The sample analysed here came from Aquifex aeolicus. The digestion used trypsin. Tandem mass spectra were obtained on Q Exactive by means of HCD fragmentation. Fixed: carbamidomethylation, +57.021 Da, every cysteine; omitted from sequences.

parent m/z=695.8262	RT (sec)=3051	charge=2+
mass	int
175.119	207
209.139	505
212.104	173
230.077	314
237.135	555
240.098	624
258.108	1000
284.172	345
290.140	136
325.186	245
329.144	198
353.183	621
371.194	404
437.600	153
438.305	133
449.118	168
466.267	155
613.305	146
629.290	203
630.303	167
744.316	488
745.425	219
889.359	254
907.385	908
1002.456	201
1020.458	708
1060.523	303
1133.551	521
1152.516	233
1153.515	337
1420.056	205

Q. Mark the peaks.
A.
284.172  y(2) +HK
629.290  y(5) +TED
744.316  y(6) +D
907.385  y(7) +Y
1020.458  y(8) +L
1133.551  y(9) +I
258.108  b(2) +EQ
371.194  b(3) +I
889.359  y(7)-H2O
1002.456  y(8)-H2O
240.098  b(2)-H2O
353.183  b(3)-H2O
466.267  b(4)-H2O

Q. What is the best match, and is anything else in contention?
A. EQILYDTEDHK
Conf.: very high, 99%